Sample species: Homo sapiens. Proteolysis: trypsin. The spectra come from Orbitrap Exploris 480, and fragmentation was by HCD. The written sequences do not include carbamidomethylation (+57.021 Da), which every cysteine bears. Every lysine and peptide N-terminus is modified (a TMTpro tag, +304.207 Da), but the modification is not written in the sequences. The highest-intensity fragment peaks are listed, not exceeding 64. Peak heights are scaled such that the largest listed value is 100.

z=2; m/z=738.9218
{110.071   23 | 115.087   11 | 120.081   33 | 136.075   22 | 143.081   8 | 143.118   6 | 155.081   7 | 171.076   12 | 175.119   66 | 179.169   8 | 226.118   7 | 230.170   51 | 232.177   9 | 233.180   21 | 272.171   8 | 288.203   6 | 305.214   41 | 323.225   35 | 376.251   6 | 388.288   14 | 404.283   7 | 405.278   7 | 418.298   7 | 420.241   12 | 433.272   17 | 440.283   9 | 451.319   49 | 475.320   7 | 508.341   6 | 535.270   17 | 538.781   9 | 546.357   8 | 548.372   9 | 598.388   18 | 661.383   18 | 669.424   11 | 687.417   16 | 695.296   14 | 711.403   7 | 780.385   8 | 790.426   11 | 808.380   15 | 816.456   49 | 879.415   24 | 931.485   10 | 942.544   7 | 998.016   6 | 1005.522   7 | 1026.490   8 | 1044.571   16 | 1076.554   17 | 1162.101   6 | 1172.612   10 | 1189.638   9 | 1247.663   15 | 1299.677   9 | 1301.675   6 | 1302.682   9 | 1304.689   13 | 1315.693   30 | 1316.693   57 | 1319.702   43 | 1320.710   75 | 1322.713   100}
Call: QLDETNALLR
Reliability: 99%
Also possible: none in contention
Calculated monoisotopic mass: 1475.8268 Da
Mass error: +1.5 ppm
Explained intensity: 26%
Bond coverage: 8 of 9
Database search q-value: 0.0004
Precursor neutral mass: 1475.829 Da
Order not shown by the fragments: T5-N6
Identified fragments:
m/z 175.119: y1
m/z 288.203: y2
m/z 305.214: intact tag
m/z 405.278: a1
m/z 433.272: b1
m/z 546.357: b2
m/z 661.383: b3
m/z 687.417: y6
m/z 790.426: b4
m/z 816.456: y7
m/z 931.485: y8
m/z 1005.522: b6
m/z 1044.571: y9
m/z 1076.554: b7
m/z 1172.612: b8-NH3
m/z 1189.638: b8